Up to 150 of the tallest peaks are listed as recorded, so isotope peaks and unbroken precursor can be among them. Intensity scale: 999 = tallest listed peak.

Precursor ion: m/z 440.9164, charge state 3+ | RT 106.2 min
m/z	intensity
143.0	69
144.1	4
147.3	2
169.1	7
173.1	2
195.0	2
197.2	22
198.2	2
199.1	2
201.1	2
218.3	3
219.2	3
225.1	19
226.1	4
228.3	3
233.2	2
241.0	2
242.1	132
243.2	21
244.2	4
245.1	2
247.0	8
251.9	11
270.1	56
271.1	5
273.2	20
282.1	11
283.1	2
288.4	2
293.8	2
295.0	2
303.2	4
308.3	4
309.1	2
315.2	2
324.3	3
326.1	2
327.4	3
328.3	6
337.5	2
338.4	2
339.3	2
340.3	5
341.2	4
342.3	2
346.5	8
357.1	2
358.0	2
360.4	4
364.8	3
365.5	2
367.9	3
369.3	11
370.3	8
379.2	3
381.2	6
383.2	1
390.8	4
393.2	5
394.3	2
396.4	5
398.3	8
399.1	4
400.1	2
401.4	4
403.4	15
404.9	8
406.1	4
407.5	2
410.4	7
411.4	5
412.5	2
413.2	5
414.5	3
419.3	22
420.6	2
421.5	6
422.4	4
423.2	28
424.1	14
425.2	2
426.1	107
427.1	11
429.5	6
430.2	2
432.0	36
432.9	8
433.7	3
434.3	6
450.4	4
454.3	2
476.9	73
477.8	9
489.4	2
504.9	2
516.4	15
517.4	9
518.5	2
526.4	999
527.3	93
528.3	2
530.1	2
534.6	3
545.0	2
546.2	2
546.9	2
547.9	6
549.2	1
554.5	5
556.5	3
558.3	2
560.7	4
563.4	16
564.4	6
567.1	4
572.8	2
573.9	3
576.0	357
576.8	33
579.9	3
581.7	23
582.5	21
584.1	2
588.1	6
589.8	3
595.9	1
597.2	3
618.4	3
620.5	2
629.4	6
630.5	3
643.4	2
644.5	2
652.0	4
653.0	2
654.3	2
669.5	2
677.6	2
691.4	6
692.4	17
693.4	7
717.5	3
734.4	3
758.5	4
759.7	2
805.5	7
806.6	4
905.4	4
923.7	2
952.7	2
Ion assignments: 476.9 is y7(2+); 526.4 is y8(2+) +V; 576.0 is y9(2+) +V; 270.1 is b2 +(cam)-IV; 242.1 is a2
Putative peptide: (cam)-IVVFIEEMRK [85%]
Mods: carbamidomethylation on the N-terminus; Formula: C60H101N15O16S; Theoretical neutral mass: 1319.7271 Da; Bonds covered: 3 of 9; Source protein: 2-hydroxymuconate tautomerase (ywhB, P70994); Order taken from the database: F4-K10

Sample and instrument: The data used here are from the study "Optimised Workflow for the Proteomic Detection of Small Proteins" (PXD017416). Organism(s): Bacillus subtilis subsp. subtilis str. 168. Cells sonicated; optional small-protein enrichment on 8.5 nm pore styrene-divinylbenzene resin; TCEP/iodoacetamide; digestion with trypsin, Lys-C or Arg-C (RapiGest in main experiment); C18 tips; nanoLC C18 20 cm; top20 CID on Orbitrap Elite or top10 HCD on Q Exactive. Proteins were digested with trypsin. Tandem mass spectra were obtained by CID. Expect fragment mass errors of up to 0.5 m/z.